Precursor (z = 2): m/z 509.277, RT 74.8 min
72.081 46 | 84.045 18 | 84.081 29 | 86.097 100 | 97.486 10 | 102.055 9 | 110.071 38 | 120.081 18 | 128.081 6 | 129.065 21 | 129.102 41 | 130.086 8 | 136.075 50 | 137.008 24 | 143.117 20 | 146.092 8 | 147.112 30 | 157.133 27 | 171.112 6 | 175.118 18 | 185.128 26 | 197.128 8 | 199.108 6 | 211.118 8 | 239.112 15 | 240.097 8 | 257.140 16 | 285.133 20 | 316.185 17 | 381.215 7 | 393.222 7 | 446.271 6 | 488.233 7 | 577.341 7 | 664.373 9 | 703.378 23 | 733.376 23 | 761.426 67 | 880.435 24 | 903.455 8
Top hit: QQPSALFAR
Estimated confidence: firm, 99%
Next best: n/a
Elemental formula: C45H72N14O13; Monoisotopic mass: 1016.5403 Da; Intensity explained: 33%; Backbone bonds with an ion: 5 of 8; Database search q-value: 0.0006; Measured neutral mass: 1016.539 Da
Ion assignments: 84.045 is imm. Q-NH3 | 86.097 is imm. L/I | 120.081 is imm. F | 175.118 is y1 | 239.112 is b2-H2O | 240.097 is b2-NH3 | 381.215 is y7(2+) | 393.222 is y3 | 577.341 is y5 | 664.373 is y6 | 761.426 is y7

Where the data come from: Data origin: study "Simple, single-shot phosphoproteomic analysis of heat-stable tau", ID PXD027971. The study's record names Macaca mulatta and Rattus norvegicus. Experimental condition: material: dorsolateral prefrontal cortex; time: 7 years of age; age group: young; extract: heat-stable fraction, total lysate (unenriched). Protease for the digest: trypsin. Spectrometer: Q Exactive.